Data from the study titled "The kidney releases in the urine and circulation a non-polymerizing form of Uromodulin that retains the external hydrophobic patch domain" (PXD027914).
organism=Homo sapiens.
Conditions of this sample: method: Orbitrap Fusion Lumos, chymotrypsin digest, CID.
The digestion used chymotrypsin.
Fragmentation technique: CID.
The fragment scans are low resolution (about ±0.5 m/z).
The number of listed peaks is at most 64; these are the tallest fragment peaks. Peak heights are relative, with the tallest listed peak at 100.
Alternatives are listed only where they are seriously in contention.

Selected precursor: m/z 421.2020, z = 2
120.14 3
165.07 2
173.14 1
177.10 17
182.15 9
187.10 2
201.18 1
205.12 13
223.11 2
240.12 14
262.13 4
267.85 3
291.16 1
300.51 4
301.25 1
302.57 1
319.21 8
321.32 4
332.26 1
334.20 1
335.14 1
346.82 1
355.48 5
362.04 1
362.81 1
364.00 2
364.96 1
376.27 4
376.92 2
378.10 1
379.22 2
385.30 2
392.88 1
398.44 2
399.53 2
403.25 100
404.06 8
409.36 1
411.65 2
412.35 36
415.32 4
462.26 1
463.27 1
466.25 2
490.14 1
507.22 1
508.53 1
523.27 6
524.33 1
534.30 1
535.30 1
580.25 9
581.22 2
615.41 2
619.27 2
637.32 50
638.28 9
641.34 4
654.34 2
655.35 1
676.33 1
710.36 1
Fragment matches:
mz,ion
466.25,y4
523.27,y5
580.25,y6
637.32,y7
205.12,b2
262.13,b3
376.27,b5
187.10,b2-18
177.10,a2
412.35,precursor-18^2
120.14,Imm-F
524.33,y5 13C
581.22,y6 13C
638.28,y7 13C
Peptide call: GFGGGSRGF (60%) or GFGGGSFRG (40%)
The fragments do not clearly separate these candidates.
Observed mass: 840.389 Da